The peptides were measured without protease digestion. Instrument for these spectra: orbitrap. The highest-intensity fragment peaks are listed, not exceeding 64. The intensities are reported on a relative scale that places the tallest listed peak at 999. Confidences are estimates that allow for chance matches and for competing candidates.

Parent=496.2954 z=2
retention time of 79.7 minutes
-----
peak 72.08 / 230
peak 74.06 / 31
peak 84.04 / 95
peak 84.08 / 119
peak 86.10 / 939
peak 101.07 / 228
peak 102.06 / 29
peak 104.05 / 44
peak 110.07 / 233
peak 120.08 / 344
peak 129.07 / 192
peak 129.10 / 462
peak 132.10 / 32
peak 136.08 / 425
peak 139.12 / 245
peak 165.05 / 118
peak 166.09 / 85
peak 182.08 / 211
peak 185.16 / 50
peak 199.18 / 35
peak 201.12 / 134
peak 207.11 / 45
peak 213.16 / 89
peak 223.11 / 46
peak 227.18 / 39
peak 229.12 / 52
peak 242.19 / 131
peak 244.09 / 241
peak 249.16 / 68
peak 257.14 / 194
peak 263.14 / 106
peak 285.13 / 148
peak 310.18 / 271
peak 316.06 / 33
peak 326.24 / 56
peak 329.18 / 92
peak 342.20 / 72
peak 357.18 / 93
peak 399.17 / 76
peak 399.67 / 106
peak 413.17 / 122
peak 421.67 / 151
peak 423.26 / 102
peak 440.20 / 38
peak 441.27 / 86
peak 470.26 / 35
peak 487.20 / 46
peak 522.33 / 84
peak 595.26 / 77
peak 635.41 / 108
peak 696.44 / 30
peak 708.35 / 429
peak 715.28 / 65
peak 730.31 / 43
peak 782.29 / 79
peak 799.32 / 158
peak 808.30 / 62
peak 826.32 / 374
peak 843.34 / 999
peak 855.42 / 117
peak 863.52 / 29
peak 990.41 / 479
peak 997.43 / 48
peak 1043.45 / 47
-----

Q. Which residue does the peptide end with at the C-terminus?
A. Tyrosine, symbol Y.

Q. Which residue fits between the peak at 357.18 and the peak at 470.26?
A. Spacing 113.08 -> leucine or isoleucine (L/I), residue mass 113.08.

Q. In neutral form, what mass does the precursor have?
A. It comes to 990.576 Da, via (m/z − 1.00728) × 2.

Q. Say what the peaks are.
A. [(72.08, "immonium V"), (84.08, "immonium K-NH3"), (86.10, "immonium L/I"), (101.07, "a2"), (129.07, "b2"), (136.08, "immonium Y"), (182.08, "y1"), (244.09, "b3"), (310.18, "y2"), (326.24, "internal IIV"), (329.18, "a4"), (342.20, "internal DII"), (357.18, "b4"), (423.26, "y3"), (441.27, "internal DIIV"), (470.26, "b5"), (522.33, "y4"), (635.41, "y5"), (863.52, "y7")]

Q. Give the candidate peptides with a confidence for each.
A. GADIIVIKY, probability 99%